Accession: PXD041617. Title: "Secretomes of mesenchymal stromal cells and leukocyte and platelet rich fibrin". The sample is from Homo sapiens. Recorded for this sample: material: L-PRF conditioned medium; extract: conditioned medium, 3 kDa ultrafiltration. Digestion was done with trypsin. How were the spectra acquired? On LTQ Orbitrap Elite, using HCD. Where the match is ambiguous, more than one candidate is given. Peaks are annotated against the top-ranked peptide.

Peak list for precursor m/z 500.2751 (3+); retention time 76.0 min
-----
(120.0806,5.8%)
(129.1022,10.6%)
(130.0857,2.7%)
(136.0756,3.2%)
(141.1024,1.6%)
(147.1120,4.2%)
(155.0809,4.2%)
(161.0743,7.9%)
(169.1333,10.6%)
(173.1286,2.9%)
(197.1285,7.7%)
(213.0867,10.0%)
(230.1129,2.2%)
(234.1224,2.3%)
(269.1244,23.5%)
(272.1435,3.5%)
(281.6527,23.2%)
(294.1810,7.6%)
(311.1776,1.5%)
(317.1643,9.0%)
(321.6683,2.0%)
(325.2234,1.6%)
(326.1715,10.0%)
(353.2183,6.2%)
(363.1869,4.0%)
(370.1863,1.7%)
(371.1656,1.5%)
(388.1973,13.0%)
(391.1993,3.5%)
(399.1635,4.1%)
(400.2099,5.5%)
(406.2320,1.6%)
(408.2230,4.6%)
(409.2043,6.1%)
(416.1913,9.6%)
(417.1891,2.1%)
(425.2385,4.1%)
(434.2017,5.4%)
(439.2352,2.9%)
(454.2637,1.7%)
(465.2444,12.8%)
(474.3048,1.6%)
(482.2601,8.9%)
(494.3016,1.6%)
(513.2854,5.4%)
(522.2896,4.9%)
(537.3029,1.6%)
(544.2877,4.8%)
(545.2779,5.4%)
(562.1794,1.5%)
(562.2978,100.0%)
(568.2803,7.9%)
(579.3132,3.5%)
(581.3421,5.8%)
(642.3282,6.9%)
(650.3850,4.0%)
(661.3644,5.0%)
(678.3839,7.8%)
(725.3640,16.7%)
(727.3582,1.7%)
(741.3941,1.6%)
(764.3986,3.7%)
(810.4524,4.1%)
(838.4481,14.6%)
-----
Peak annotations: 147.1120: y1+ | 294.1810: y2+ | 408.2230: y3+ | 465.2444: y4+ | 562.2978: y5+ | 281.6527: y5++ | 661.3644: y6+ | 317.1643: b2+ | 513.2854: b4+ | 725.3640: b6+ | 363.1869: b6++ | 838.4481: b7+ | 129.1022: y1-H2O+ | 130.0857: y1-NH3+ | 391.1993: y3-NH3+ | 161.0743: a1+ | 810.4524: a7+ | 155.0809: internal PG | 169.1333: internal PV-CO | 197.1285: internal PV | 213.0867: internal PD | 269.1244: internal PGN | 325.2234: internal KPV | 326.1715: internal PDL | 409.2043: internal PVPD | 416.1913: internal PGNF | 425.2385: internal VPDL | 522.2896: internal PVPDL | 579.3132: internal PDLVPG | 120.0806: immonium F
Best hit: (+57.02)-MKPVPDLVPGNFK
Reliability: medium